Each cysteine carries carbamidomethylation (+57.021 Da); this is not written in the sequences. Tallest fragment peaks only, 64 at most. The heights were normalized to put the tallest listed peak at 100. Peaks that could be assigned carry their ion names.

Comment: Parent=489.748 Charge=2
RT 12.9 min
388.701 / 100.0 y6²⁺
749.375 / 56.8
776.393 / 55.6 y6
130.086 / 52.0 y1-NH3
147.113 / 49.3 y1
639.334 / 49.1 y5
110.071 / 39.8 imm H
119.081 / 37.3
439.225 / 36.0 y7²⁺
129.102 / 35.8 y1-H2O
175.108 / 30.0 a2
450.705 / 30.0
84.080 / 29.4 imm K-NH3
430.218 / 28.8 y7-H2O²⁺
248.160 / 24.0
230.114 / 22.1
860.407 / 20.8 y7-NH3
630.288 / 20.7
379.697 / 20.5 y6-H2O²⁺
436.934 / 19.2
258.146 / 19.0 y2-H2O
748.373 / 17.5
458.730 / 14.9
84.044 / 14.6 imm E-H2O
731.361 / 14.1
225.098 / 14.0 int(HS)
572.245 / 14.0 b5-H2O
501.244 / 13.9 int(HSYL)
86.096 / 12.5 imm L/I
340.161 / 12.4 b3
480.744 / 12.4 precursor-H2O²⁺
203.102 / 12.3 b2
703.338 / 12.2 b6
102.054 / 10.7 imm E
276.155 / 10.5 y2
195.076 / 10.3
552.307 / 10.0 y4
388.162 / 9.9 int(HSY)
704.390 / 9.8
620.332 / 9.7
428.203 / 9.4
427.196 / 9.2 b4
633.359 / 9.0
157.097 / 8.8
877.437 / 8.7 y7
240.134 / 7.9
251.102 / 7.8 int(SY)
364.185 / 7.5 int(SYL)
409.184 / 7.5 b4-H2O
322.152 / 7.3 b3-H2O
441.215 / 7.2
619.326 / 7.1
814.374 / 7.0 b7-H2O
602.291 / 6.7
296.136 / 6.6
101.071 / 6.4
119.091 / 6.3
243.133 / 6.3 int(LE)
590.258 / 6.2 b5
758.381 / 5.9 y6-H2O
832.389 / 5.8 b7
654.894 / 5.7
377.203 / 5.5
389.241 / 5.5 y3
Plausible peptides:
1. TTHSYLEK | 0.99
Mods: none
Elemental formula: C43H67N11O15
Intensity explained: 68%
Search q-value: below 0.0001
Organism: Toxoplasma gondii

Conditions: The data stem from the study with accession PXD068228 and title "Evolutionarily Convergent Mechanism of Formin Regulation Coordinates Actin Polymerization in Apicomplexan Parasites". Taxon: Toxoplasma gondii ME49. The sample: strain: ME49; extract: in-gel tryptic digest. Enzyme used for proteolysis: trypsin. Note that the instrument was Orbitrap Eclipse.